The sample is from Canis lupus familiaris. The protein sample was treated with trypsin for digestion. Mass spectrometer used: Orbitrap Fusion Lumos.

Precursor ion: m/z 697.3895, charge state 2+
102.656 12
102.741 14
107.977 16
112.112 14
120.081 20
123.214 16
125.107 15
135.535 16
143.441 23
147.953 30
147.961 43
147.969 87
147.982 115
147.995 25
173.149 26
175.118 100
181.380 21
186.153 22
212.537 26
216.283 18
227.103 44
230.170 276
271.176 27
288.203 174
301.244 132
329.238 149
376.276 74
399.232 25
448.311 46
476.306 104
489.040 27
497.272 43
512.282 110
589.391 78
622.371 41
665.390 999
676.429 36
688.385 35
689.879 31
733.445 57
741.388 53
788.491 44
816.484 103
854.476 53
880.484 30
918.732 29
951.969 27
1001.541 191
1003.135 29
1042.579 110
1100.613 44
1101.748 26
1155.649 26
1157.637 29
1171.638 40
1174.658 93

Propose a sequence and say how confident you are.
* [TMT6plex]-VFLSGM[Oxidation]PELR [0.99]

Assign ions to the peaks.
175.118 y1; 288.203 y2; 329.238 b1; 476.306 b2; 589.391 b3; 676.429 b4; 733.445 b5; 880.484 b6; 271.176 y2-NH3; 399.232 y3-H2O; 497.272 y4-NH3; 741.388 y7-CH4SO; 854.476 y8-CH4SO; 1001.541 y9-CH4SO; 816.484 b6-CH4SO; 1042.579 b8-CH4SO; 301.244 a1; 448.311 a2; 665.390 prec-CH4SO^2+; 688.385 prec-H2O^2+; 120.081 Imm-F; 230.170 intact tag

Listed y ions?
y1 and y2.

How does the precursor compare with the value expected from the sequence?
The theoretical value, m/z 697.3892, yields a relative error of +0.5 ppm.